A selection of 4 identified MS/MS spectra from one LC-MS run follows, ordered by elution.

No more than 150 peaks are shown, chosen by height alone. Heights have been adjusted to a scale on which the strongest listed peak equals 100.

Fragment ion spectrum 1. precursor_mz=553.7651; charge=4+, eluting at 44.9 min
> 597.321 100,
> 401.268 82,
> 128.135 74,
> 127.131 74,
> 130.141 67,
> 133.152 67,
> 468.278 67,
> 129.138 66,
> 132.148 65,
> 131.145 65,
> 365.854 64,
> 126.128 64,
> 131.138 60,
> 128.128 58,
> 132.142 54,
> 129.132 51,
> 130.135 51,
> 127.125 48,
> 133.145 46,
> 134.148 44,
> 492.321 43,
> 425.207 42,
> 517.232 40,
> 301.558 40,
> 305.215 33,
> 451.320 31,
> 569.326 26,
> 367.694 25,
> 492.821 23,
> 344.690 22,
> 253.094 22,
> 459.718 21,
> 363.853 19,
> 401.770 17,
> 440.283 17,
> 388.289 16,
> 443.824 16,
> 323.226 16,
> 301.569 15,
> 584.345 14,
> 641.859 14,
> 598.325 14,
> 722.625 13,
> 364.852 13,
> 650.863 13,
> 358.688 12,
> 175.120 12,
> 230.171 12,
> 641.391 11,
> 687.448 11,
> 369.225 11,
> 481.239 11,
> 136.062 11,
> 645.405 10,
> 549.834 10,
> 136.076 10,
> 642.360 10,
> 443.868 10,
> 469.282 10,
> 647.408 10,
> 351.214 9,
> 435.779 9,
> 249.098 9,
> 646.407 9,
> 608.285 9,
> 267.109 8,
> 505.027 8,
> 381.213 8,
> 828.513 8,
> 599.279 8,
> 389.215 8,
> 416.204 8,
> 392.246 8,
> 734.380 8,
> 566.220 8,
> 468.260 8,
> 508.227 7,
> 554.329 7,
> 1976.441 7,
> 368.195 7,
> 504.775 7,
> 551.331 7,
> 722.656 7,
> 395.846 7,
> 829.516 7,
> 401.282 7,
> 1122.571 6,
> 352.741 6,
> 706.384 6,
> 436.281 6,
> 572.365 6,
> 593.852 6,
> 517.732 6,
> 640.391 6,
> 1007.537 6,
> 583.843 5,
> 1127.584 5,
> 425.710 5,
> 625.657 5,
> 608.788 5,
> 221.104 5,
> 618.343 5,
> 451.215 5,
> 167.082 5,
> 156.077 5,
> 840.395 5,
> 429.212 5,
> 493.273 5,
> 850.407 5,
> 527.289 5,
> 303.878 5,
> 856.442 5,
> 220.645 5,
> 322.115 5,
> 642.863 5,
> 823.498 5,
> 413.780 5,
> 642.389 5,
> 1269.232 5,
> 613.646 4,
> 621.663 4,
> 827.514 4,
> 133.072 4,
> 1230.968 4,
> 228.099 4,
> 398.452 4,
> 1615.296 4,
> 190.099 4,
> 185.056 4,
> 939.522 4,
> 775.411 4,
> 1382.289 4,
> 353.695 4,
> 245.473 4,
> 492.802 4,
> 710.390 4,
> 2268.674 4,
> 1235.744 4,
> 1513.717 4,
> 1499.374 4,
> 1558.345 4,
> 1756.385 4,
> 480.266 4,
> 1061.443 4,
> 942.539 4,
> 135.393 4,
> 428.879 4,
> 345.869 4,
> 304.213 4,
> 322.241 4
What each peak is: 126.128 is reporter ion, 127.125 is reporter ion, 127.131 is reporter ion, 128.128 is reporter ion, 128.135 is reporter ion, 129.132 is reporter ion, 129.138 is reporter ion, 130.135 is reporter ion, 130.141 is reporter ion, 131.138 is reporter ion, 131.145 is reporter ion, 132.142 is reporter ion, 132.148 is reporter ion, 133.145 is reporter ion, 133.152 is reporter ion, 134.148 is reporter ion, 136.076 is Imm-Y, 249.098 is int EH-H2O, 253.094 is int HD, 267.109 is int EH, 305.215 is cleaved tag, 351.214 is int PPR, 352.741 is y3++, 358.688 is b3-H2O++, 367.694 is b3++, 368.195 is b3++ iso1, 401.268 is y4++, 401.770 is y4++ iso1, 416.204 is b4-H2O++, 425.207 is b4++, 425.710 is b4++ iso1, 435.779 is y5-H3PO4++, 436.281 is y5-H3PO4++ iso1, 440.283 is a1, 451.320 is y1, 459.718 is b5-H3PO4++, 468.278 is b1, 469.282 is b1 iso1, 492.321 is y6-H3PO4++, 492.821 is y6-H3PO4++ iso1, 517.232 is b6-H3PO4++, 517.732 is b6-H3PO4++ iso1, 549.834 is y7-H3PO4++, 566.220 is b6++, 569.326 is a2, 597.321 is b2, 598.325 is b2 iso1, 687.448 is y3-NH3, 706.384 is a3, 734.380 is b3
Potential peptides:
  [TMTpro]-YEHDS[Phospho]DLS[Phospho]PPRK[TMTpro]: 0.99
Mass error: +2.4 ppm | Protein: BUD13 homolog (Bud13, Q8R149) | Residues whose order the peaks leave open: S5-D6, L7-S8, P10-R11

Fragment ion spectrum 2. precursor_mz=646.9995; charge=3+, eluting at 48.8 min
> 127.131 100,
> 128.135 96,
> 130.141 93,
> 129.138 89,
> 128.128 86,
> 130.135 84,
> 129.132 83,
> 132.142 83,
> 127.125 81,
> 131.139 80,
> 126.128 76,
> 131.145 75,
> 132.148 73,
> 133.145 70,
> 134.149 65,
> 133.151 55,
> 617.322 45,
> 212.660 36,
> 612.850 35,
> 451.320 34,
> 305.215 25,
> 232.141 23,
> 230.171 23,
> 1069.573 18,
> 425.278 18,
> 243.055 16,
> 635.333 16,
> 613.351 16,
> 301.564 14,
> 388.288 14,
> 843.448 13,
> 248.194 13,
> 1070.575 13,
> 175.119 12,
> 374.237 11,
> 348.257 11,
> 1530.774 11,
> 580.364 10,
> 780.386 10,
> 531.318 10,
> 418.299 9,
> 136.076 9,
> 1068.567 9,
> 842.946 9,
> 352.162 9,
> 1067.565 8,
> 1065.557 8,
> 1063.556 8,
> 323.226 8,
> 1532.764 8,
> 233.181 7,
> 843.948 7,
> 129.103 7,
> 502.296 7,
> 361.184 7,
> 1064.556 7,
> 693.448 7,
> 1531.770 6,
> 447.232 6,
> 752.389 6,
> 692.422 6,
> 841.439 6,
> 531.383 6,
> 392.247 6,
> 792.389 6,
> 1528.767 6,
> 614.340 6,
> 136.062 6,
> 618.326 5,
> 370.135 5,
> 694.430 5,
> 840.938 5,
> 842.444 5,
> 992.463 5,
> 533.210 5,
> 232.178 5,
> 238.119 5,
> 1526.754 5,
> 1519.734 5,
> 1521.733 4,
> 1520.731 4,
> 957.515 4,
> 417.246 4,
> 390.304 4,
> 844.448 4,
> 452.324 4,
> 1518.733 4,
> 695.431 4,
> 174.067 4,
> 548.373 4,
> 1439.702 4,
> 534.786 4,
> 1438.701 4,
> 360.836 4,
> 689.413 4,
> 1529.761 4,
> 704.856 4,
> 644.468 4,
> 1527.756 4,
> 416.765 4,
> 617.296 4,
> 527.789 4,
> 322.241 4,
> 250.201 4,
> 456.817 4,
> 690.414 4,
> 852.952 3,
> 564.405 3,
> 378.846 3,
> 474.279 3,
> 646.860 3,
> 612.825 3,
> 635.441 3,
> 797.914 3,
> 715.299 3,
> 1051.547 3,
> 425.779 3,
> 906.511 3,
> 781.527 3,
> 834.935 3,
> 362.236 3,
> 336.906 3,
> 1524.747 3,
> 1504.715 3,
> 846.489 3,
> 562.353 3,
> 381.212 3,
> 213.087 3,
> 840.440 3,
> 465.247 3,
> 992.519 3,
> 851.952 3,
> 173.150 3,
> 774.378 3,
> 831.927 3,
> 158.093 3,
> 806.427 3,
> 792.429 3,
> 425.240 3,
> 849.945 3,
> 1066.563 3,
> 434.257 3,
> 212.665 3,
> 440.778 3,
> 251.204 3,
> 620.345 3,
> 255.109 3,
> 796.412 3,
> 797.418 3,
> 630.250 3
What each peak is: 126.128 is reporter ion, 127.125 is reporter ion, 127.131 is reporter ion, 128.128 is reporter ion, 128.135 is reporter ion, 129.132 is reporter ion, 129.138 is reporter ion, 130.135 is reporter ion, 130.141 is reporter ion, 131.139 is reporter ion, 131.145 is reporter ion, 132.142 is reporter ion, 132.148 is reporter ion, 133.145 is reporter ion, 133.151 is reporter ion, 134.149 is reporter ion, 136.076 is Imm-Y, 305.215 is cleaved tag, 416.765 is y4-NH3++, 425.278 is y4++, 425.779 is y4++ iso1, 451.320 is y1, 452.324 is y1 iso1, 474.279 is y5-NH3++, 502.296 is b2-H3PO4, 531.318 is y6++, 562.353 is y2-H2O, 580.364 is y2, 612.850 is y7++, 613.351 is y7++ iso1, 614.340 is prec-H3PO4+++, 617.322 is b3-H3PO4, 618.326 is b3-H3PO4 iso1, 693.448 is y3, 715.299 is b3, 780.386 is b4-H3PO4, 992.463 is b6-H3PO4
Potential peptides:
  [TMTpro]-S[Phospho]QDYPDRLEK[TMTpro]: 0.99
Mass error: +1.1 ppm | Protein: Regulating synaptic membrane exocytosis protein 1 (Rims1, Q99NE5) | Residues whose order the peaks leave open: S1-D3, P5-D6

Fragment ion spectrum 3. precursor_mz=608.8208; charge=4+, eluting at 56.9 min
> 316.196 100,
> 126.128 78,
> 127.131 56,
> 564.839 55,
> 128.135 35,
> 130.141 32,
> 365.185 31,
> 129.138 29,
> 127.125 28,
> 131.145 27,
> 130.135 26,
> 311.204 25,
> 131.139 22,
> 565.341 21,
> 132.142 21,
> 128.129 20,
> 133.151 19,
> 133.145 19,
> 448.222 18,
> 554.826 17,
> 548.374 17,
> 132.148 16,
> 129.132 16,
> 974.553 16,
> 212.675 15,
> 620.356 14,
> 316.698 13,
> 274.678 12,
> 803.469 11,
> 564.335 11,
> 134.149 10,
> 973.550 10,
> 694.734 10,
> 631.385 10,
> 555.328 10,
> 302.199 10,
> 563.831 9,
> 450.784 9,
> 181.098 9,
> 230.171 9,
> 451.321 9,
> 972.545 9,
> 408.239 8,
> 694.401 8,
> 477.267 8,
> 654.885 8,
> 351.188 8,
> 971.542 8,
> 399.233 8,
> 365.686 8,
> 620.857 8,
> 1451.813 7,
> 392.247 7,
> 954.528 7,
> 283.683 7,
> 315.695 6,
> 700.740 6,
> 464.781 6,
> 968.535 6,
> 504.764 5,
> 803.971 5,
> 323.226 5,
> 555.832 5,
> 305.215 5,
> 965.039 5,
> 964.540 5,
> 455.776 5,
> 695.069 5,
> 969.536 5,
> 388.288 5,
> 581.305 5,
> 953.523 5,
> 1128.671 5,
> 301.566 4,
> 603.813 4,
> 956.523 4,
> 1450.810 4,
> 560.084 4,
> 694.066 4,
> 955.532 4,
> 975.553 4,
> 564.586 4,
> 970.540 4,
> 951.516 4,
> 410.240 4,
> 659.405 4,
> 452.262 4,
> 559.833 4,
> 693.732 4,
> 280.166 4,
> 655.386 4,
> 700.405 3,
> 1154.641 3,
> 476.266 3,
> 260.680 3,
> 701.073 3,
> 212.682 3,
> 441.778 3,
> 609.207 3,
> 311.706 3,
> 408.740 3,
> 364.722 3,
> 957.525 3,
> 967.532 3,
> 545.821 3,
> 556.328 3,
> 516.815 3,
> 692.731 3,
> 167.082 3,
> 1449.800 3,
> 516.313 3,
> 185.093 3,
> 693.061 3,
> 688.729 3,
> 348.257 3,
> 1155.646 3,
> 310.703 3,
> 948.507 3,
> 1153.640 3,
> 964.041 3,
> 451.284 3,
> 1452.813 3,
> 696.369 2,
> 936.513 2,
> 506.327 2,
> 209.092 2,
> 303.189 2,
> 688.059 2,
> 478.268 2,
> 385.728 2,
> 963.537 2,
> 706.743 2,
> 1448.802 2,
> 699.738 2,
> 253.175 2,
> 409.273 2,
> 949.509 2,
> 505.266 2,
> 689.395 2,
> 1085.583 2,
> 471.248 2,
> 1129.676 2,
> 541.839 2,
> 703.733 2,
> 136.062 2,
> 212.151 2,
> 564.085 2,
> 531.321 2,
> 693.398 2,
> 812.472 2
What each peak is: 126.128 is reporter ion, 127.125 is reporter ion, 127.131 is reporter ion, 128.129 is reporter ion, 128.135 is reporter ion, 129.132 is reporter ion, 129.138 is reporter ion, 130.135 is reporter ion, 130.141 is reporter ion, 131.139 is reporter ion, 131.145 is reporter ion, 132.142 is reporter ion, 132.148 is reporter ion, 133.145 is reporter ion, 133.151 is reporter ion, 134.149 is reporter ion, 167.082 is int PS-H2O, 185.093 is int PS, 274.678 is b2++, 305.215 is cleaved tag, 316.196 is b3-H3PO4++, 316.698 is b3-H3PO4++ iso1, 364.722 is b4-H3PO4++, 365.185 is b3++, 365.686 is b3++ iso1, 392.247 is b1, 408.239 is b5-H3PO4++, 408.740 is b5-H3PO4++ iso1, 448.222 is b5-H2O++, 451.321 is y1, 452.262 is int PPTR, 464.781 is b6-H3PO4++, 504.764 is b6-H2O++, 505.266 is b6-H2O++ iso1, 516.313 is y6++, 516.815 is y6++ iso1, 531.321 is b2-NH3, 548.374 is y2, 564.839 is y7++, 565.341 is y7++ iso1, 581.305 is int PPTRE, 603.813 is b8-H3PO4++, 631.385 is b3-H3PO4, 654.885 is y9-H3PO4++, 655.386 is y9-H3PO4++ iso1, 659.405 is y3-H2O, 803.469 is y12-H3PO4++, 803.971 is y12-H3PO4++ iso1, 1128.671 is y7, 1129.676 is y7 iso1
Potential peptides:
  [TMTpro]-SRT[Phospho]PSLPT[Phospho]PPTREPK[TMTpro]: 0.85
  [TMTpro]-SRT[Phospho]PS[Phospho]LPTPPTREPK[TMTpro]: 0.10
Same sequence; the site is what is uncertain.
Mass error: +0.7 ppm | Protein: Microtubule-associated protein tau (Mapt, P10637) | Residues whose order the peaks leave open: P4-T8, P10-E13

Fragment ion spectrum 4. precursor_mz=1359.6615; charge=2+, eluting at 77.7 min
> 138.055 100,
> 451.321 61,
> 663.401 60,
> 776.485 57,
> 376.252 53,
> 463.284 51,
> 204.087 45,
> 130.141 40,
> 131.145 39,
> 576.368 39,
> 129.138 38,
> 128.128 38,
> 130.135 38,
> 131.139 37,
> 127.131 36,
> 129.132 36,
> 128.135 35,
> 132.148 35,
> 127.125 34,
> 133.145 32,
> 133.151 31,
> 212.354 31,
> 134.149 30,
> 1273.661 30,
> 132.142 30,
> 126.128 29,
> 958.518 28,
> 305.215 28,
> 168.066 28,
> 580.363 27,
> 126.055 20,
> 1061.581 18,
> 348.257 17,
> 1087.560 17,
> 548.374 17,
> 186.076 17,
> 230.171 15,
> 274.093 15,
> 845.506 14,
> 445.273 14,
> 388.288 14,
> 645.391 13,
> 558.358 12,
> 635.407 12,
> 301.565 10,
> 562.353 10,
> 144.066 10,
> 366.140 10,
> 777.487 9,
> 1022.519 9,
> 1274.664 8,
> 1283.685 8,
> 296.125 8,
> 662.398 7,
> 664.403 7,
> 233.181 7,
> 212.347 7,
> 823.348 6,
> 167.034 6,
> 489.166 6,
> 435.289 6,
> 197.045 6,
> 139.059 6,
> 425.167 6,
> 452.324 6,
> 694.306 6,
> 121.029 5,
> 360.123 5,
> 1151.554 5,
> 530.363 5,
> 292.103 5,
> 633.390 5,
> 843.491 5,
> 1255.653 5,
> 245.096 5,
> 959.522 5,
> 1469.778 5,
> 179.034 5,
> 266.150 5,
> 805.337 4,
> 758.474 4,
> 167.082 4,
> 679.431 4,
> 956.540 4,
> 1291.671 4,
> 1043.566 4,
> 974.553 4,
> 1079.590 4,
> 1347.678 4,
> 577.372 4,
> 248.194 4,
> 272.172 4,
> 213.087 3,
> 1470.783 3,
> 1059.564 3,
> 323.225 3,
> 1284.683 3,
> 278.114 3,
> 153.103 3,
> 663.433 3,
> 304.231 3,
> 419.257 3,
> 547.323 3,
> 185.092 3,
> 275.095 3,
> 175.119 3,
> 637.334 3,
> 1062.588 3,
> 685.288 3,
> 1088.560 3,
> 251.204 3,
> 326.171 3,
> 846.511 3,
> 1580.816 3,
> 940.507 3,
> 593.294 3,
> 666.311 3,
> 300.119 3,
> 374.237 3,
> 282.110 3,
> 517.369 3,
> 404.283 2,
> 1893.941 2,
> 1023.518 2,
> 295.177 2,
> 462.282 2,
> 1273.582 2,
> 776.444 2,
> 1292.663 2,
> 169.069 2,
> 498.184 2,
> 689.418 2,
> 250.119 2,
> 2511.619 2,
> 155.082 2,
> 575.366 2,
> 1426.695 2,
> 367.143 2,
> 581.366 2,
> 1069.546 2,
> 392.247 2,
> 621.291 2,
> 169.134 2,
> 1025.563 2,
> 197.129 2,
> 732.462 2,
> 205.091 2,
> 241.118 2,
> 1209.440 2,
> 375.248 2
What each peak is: 126.128 is reporter ion, 127.125 is reporter ion, 127.131 is reporter ion, 128.128 is reporter ion, 128.135 is reporter ion, 129.132 is reporter ion, 129.138 is reporter ion, 130.135 is reporter ion, 130.141 is reporter ion, 131.139 is reporter ion, 131.145 is reporter ion, 132.142 is reporter ion, 132.148 is reporter ion, 133.145 is reporter ion, 133.151 is reporter ion, 134.149 is reporter ion, 167.082 is int SP-H2O, 169.134 is int PV-CO, 185.092 is int SP, 197.129 is int PV, 213.087 is int PD, 245.096 is int PM[Oxidation], 282.110 is int PDS-H2O, 300.119 is int PDS, 305.215 is cleaved tag, 326.171 is int EPV, 348.257 is a1, 360.123 is int PM[Oxidation]D, 376.252 is b1, 435.289 is a2, 445.273 is b2-H2O, 451.321 is y1, 452.324 is y1 iso1, 463.284 is b2, 489.166 is int PM[Oxidation]DE, 548.374 is a3, 558.358 is b3-H2O, 562.353 is y2-H2O, 576.368 is b3, 577.372 is b3 iso1, 580.363 is y2, 581.366 is y2 iso1, 635.407 is a4, 637.334 is y9-H3PO4++, 645.391 is b4-H2O, 663.401 is b4, 664.403 is b4 iso1, 679.431 is y3, 685.288 is int PM[Oxidation]DEPV, 758.474 is y4-H2O, 776.485 is y4, 777.487 is y4 iso1, 843.491 is b6-CH4SO, 845.506 is y5-H3PO4, 846.511 is y5-H3PO4 iso1, 958.518 is b7-CH4SO, 959.522 is b7-CH4SO iso1, 974.553 is y6-H3PO4, 1022.519 is b7, 1023.518 is b7 iso1, 1061.581 is y7-H3PO4, 1062.588 is y7-H3PO4 iso1, 1087.560 is b8-CH4SO, 1088.560 is b8-CH4SO iso1, 1151.554 is b8, 1273.661 is y9-H3PO4, 1274.664 is y9-H3PO4 iso1, 1283.685 is b10-CH4SO, 1284.683 is b10-CH4SO iso1, 1347.678 is b10, 1469.778 is y11-H3PO4, 1470.783 is y11-H3PO4 iso1
Potential peptides:
  [TMTpro]-ASLSPM[Oxidation]DEPVPDSES[Phospho]PVEK[TMTpro]: 0.98
Mass error: +3.0 ppm | Protein: Microtubule-associated protein 1B (Map1b, P14873) | Residues whose order the peaks leave open: P5-D7, P9-V10, P11-S15

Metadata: Source species: Mus musculus. Peptides were generated by digestion with trypsin. Tandem mass spectra were obtained on Q Exactive HF by means of HCD fragmentation.